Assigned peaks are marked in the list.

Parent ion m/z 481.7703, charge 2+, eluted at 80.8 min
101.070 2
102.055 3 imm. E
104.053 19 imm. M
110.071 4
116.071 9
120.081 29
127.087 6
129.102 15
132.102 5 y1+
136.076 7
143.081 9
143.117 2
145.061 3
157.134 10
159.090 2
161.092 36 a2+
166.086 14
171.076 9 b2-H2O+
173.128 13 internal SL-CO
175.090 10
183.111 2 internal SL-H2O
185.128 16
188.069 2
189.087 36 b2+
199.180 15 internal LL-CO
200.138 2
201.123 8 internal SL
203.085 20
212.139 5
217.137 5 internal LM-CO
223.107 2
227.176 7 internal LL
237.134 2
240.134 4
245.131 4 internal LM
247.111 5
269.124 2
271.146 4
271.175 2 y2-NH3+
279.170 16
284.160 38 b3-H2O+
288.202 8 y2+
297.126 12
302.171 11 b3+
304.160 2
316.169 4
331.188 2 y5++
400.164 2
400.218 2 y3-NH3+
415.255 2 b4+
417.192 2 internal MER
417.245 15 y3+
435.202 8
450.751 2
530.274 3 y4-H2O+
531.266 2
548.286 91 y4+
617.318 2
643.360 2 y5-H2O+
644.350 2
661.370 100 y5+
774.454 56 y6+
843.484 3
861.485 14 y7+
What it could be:
1) TSLLMERL 99%
Mods: none
Matched intensity: 68%
Bonds covered: 7 of 7
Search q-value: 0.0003

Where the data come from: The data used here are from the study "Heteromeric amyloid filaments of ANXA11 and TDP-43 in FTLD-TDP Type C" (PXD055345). The sample was sourced from Homo sapiens. Conditions of this sample: material: prefrontal cortex, sarkosyl-insoluble filament extract; clinical group: FTLD-TDP type C; extract: sarkosyl-insoluble, chymotrypsin digest; fraction: 3. The digest was prepared with chymotrypsin. Recorded with HCD fragmentation (instrument: Q Exactive Plus).